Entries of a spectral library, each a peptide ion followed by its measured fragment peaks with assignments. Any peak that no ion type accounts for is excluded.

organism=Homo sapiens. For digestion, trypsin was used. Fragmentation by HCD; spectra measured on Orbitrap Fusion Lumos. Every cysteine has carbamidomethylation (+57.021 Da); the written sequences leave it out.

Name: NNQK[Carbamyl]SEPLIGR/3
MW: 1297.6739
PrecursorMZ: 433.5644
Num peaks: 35
158.092 3 y1-NH3+
175.119 12 y1+
183.149 18 internal-PL-CO
199.071 12 internal-SE-H2O
211.144 11 internal-PL
212.066 4 b2-NH3+
215.114 6 y2-NH3+
217.082 5 internal-SE
227.103 3 internal-EP
229.093 8 b2+
232.140 21 y2+
243.108 3 internal-NQ
278.184 30 y5++
300.166 2 internal-QK[Carbamyl]
324.228 2 internal-PLI
328.198 5 y3-NH3+
339.141 2 b3-H2O+
340.125 8 b3-NH3+
345.224 65 y3+
357.151 14 b3+
458.309 40 y4+
511.226 13 b4-NH3+
528.252 8 b4+
538.334 4 y5-NH3+
555.361 100 y5+
597.274 5 b5-H2O+
598.257 4 b5-NH3+
615.284 2 b5+
666.394 5 y6-H2O+
684.404 3 y6+
726.316 3 b6-H2O+
727.304 2 b6-NH3+
744.328 2 b6+
753.427 2 y7-H2O+
771.437 4 y7+
Est. probability: 0.90

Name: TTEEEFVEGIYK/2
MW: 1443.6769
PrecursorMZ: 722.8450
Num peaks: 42
120.081 10 Imm-F
129.102 11 y1-H2O+
130.086 55 y1-NH3+
136.076 10 Imm-Y
147.113 19 y1+
175.108 72 a2+
185.092 74 b2-H2O+
203.103 70 b2+
213.087 14 internal-TE-H2O
231.098 28 internal-TE
241.082 24 internal-EE-H2O
259.092 29 internal-EE
277.118 6 internal-EF
286.140 9 internal-VEG
292.165 9 y2-H2O+
300.155 6 internal-EGI
310.176 69 y2+
314.134 47 b3-H2O+
332.145 12 b3+
342.129 9 internal-TEE-H2O
360.139 10 internal-TEE
370.124 17 internal-EEE-H2O
388.132 10 internal-EEE
406.161 7 internal-EEF
423.260 9 y3+
433.207 7 internal-FVEG
443.177 13 b4-H2O+
461.187 13 b4+
480.282 70 y4+
572.220 9 b5-H2O+
590.232 8 b5+
591.314 10 y5-H2O+
609.324 83 y5+
708.393 73 y6+
855.462 100 y7+
966.494 12 y8-H2O+
984.504 83 y8+
1095.535 12 y9-H2O+
1113.546 86 y9+
1224.579 17 y10-H2O+
1242.589 90 y10+
1343.634 6 y11+
Est. probability: 0.99

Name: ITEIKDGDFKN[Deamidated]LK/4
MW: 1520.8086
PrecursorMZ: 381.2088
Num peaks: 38
120.081 24 Imm-F
129.102 100 y1-H2O+
130.086 21 y1-NH3+
147.113 27 y1+
187.144 9 a2+
197.128 7 b2-H2O+
203.103 34 internal-TE-CO
213.087 4 internal-TE-H2O
215.139 9 b2+
231.097 33 internal-TE
242.186 15 y2-H2O+
244.129 6 internal-KD
260.197 48 y2+
276.170 9 internal-FK
288.082 6 internal-DGD
325.697 28 y5++
326.171 4 b3-H2O+
344.181 5 b3+
357.213 7 y3-H2O+
375.224 30 y3+
391.198 11 internal-DFK
411.722 4 y7++
416.177 15 internal-KDGD
435.151 5 internal-DGDF
469.235 6 y8++
470.249 4 y12+++
485.309 4 y4-H2O+
503.319 10 y4+
504.281 3 internal-FKN[Deamidated]L
524.277 3 y9-H2O++
524.775 3 y9-NH3++
533.283 10 y9++
589.824 4 y10++
650.388 7 y5+
804.428 3 y7-H2O+
822.437 7 y7+
919.452 7 y8-H2O+
937.463 17 y8+
Est. probability: 0.99